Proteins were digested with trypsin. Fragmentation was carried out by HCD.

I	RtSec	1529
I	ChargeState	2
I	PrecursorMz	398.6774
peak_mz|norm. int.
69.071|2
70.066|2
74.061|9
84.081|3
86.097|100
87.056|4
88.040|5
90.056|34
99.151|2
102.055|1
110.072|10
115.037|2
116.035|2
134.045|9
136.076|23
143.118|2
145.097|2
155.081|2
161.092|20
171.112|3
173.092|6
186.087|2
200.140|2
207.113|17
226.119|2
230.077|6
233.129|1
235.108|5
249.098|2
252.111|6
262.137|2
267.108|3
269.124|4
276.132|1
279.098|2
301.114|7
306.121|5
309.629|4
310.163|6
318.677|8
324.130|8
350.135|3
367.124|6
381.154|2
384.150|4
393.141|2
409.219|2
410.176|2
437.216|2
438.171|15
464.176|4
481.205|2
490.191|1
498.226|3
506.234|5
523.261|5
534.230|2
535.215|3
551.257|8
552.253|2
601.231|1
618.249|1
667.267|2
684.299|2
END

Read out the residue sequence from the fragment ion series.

The uncharged mass of the precursor at m/z 398.6774 (2+) is 795.340 Da.

y ions in order from the C-terminus, measured from water plus a proton (19.018):
y1 90.056: +71.038 = A
y2 161.092: +71.036 = A
y3 262.137: +101.045 = T
From the last y ion up to MH+: 534.21 = a gap (residues unknown)

The b-ion series, read from the N-terminus, with a start of 1.007 (one proton):
b2 235.108: +234.101 = tentatively A + Y, or F + S, or H + P, order unknown
b3 350.135: +115.027 = D
b4 464.176: +114.041 = N
b5 535.215: +71.039 = A
Last b ion to whole peptide (MH+, less water): 243.12 = tentatively D + K, or R + S, order unknown

That gives <gap 234.101>DNATAA; these steps do not settle the rest.

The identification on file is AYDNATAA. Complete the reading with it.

AY accounts for the 234.101 gap (calc. 234.100).
Whole peptide: calculated 795.340 Da, measured 795.340.

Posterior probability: 0.99
Ions assigned: [(90.056, "y_1"), (136.076, "Y immonium"), (161.092, "y_2"), (207.113, "a_2"), (74.061, "T immonium"), (301.114, "int. DNA"), (88.040, "D immonium"), (235.108, "b_2"), (87.056, "N immonium"), (464.176, "b_4"), (535.215, "b_5"), (350.135, "b_3"), (393.141, "int. YDN"), (262.137, "y_3"), (618.249, "b_6-H2O")]